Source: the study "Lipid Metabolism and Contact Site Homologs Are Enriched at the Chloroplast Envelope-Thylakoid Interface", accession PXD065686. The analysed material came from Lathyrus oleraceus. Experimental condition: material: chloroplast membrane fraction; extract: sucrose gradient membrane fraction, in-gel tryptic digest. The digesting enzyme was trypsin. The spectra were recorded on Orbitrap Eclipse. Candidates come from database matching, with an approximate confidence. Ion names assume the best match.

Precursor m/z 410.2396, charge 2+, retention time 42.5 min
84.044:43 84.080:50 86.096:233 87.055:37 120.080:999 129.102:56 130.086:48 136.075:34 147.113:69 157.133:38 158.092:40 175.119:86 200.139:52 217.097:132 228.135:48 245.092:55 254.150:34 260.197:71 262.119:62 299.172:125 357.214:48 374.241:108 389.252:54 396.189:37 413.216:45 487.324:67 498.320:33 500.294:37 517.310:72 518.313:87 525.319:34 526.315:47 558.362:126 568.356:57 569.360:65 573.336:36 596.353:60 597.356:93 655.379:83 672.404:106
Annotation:
ion	m/z
K-NH3 immonium	84.080
L/I immonium	86.096
N immonium	87.055
F immonium	120.080
y1-H2O	129.102
y1-NH3	130.086
y1	147.113
int LN-CO	200.139
int LN	228.135
b2-NH3	245.092
y2	260.197
b2	262.119
int NAL	299.172
y3-NH3	357.214
y3	374.241
int NALN	413.216
y4	487.324
y5	558.362
y6-NH3	655.379
y6	672.404
Rank 1: FNALNIK
Confidence: 0.99
Precursor mass error: -0.5 ppm
Backbone bonds with an ion: 6 of 6